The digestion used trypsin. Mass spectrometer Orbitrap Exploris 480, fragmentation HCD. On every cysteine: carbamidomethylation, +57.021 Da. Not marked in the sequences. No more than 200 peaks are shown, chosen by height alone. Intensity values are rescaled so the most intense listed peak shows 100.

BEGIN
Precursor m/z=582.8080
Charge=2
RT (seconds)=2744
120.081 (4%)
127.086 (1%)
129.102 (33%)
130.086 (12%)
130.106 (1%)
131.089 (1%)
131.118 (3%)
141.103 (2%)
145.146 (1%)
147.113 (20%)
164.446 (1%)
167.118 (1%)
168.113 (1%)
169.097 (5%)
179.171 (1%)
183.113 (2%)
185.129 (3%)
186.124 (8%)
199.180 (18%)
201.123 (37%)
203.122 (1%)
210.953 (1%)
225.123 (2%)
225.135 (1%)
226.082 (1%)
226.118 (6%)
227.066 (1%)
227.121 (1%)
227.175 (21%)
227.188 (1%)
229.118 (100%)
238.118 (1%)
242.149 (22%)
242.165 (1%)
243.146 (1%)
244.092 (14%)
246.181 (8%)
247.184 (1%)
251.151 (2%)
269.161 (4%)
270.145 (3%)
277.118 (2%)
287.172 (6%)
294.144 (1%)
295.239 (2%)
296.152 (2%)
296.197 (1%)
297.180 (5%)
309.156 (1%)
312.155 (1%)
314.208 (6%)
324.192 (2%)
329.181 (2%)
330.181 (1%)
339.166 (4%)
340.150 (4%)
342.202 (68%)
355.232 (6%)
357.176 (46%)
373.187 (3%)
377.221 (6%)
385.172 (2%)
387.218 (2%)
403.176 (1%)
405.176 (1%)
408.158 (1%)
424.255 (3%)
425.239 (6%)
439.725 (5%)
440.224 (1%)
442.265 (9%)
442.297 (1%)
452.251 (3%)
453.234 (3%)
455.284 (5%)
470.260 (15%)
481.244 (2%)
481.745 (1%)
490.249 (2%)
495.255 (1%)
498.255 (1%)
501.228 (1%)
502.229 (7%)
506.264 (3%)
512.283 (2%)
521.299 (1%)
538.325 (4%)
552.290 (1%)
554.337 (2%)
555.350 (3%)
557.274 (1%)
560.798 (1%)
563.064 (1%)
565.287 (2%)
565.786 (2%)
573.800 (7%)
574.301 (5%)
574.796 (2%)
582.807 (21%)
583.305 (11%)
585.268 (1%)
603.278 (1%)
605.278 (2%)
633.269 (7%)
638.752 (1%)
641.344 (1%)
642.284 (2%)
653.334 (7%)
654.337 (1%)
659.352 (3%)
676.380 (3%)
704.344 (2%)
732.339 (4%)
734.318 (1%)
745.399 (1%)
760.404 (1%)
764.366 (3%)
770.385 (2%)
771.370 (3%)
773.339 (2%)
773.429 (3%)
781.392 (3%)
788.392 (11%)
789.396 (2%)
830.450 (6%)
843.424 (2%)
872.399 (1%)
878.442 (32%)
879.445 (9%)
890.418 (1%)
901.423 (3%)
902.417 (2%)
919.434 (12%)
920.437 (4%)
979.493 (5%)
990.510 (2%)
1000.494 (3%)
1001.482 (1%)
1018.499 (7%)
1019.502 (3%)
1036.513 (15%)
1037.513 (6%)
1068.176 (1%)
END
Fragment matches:
- y1, 147.113
- y2, 246.181
- y3, 377.221
- y4, 506.264
- y5, 653.334
- y6, 781.392
- y7, 878.442
- y7++, 439.725
- y8, 979.493
- y8++, 490.249
- y9, 1036.513
- b2, 186.124
- b3, 287.172
- b5, 512.283
- b6, 659.352
- b7, 788.392
- b8, 919.434
- b9, 1018.499
- y1-H2O, 129.102
- y1-NH3, 130.086
- y6-NH3, 764.366
- y8-H2O++, 481.244
- b2-H2O, 168.113
- b2-NH3, 169.097
- b3-H2O, 269.161
- b3-NH3, 270.145
- b5-NH3, 495.255
- b6-H2O, 641.344
- b7-H2O, 770.385
- b7-NH3, 771.370
- b8-H2O, 901.423
- b9-H2O, 1000.494
- b9-NH3, 1001.482
- a9, 990.510
- parent-H2O++, 573.800
- parent++, 582.807
- int. PQF, 373.187
- int. QFE, 405.176
- int. FEM, 408.158
- int. PQFE, 502.229
- int. PQFEM, 633.269
- int. PQFEMV, 732.339
- immonium F, 120.081
- y1-H2O isotope, 130.106
- y1-NH3 isotope, 131.089
- y2 isotope, 247.184
- y7++ isotope, 440.224
- y8-H2O++ isotope, 481.745
- parent-H2O++ isotope, 574.301
- parent++ isotope, 583.305
- y5 isotope, 654.337
- b7 isotope, 789.396
- y7 isotope, 879.445
- b8 isotope, 920.437
- b9 isotope, 1019.502
- y9 isotope, 1037.513
Peptide candidates:
#1 KGTPQFEMVK [very high, 99%]
Modified residues: none | Elemental formula: C52H85N13O15S | Monoisotopic mass: 1163.6009 Da | Matched intensity: 39% | Precursor neutral mass: 1163.601 Da